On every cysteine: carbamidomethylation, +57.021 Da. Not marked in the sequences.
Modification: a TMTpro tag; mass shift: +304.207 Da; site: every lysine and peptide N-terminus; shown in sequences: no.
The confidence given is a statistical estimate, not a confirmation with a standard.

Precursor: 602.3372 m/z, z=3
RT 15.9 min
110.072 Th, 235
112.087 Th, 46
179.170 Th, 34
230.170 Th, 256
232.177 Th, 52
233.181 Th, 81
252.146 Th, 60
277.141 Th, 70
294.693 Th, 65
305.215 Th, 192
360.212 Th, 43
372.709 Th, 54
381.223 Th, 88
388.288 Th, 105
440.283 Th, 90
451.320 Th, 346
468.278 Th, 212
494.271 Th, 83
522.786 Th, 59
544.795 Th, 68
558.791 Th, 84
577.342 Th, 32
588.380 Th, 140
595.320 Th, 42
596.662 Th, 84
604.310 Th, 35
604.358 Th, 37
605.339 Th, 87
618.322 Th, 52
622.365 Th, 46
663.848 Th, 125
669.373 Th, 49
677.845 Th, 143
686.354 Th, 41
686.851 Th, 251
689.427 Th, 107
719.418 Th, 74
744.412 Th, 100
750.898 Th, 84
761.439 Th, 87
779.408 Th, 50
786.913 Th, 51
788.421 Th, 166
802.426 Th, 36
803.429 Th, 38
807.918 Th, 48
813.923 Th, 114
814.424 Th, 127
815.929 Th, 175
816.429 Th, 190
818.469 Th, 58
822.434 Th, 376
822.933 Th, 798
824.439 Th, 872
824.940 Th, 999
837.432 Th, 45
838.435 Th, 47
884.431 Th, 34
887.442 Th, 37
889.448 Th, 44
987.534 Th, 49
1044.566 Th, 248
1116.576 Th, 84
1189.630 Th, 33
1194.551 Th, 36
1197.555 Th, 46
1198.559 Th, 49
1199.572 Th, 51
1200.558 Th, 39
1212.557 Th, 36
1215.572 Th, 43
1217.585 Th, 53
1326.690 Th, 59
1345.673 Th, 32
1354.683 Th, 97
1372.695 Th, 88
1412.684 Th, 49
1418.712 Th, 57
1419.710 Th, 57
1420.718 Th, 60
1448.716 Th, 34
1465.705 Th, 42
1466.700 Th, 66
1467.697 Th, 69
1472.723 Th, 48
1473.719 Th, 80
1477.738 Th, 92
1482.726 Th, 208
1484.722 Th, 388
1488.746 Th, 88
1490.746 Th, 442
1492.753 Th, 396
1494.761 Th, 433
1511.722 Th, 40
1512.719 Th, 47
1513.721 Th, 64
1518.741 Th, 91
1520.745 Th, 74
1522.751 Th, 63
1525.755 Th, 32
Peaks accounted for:
451.320	y1+
588.380	y2+
294.693	y2++
689.427	y3+
818.469	y4+
1044.566	y6+
522.786	y6++
468.278	b1+
605.339	b2+
761.439	b3+
381.223	b3++
987.534	b5+
494.271	b5++
1116.576	b6+
558.791	b6++
1354.683	b8+
677.845	b8++
744.412	b3-NH3+
372.709	b3-NH3++
440.283	a1+
577.342	a2+
1326.690	a8+
596.662	p-NH3+++
110.072	imm(H)
112.087	imm(R-NH3)
305.215	intact tag
Proposed peptide: YHRPEETHK 0.99
Monoisotopic mass: 1803.9877 Da
Mass error: +1.1 ppm
Matched intensity: 24%
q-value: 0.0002

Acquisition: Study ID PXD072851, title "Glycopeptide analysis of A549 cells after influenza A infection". Proteins were subjected to digestion with trypsin. Fragmentation method: HCD.